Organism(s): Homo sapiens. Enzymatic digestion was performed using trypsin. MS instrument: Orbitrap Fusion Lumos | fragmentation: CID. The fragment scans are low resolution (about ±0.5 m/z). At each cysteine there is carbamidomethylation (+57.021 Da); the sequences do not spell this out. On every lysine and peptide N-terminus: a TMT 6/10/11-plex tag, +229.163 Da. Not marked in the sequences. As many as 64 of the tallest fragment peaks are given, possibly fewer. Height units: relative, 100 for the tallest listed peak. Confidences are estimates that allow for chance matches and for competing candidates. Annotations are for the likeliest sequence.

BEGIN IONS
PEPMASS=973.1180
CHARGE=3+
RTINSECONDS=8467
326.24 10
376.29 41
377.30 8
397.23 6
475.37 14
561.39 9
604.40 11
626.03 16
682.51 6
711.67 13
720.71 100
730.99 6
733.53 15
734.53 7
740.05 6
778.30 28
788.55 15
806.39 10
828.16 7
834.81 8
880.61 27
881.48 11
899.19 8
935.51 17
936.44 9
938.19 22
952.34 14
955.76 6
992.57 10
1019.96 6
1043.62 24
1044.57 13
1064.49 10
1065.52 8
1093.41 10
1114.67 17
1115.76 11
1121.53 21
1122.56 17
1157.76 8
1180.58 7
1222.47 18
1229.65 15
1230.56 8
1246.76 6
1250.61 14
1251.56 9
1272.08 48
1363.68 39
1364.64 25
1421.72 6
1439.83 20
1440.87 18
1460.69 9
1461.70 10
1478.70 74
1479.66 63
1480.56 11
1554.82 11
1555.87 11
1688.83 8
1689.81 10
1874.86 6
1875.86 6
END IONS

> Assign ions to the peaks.
376.29 y1+
377.30 y1+ iso1
475.37 y2+
561.39 b8++
604.40 y3+
626.03 b9++
682.51 b10++
711.67 y10-H2O++
720.71 y10++
730.99 b11-H2O++
733.53 y4+
734.53 y4+ iso1
740.05 b11++
778.30 y11++
788.55 b12++
806.39 b5+
834.81 y12++
880.61 y5+
881.48 y5+ iso1
899.19 y13++
935.51 b6+
936.44 b6+ iso1
938.19 b15++
1043.62 y6+
1044.57 y6+ iso1
1114.67 y7+
1115.76 y7+ iso1
1121.53 b8+
1122.56 b8+ iso1
1157.76 b18++
1229.65 y8+
1230.56 y8+ iso1
1250.61 b9+
1363.68 b10+
1364.64 b10+ iso1
1421.72 y10-H2O+
1439.83 y10+
1440.87 y10+ iso1
1460.69 b11-H2O+
1461.70 b11-NH3+
1478.70 b11+
1479.66 b11+ iso1
1554.82 y11+
1555.87 y11+ iso1
1688.83 b13+
1689.81 b13+ iso1
1874.86 b15+
1875.86 b15+ iso1

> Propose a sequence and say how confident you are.
EGNEM(+15.99)EGEELDPLDAYM(+15.99)EEVK - 0.99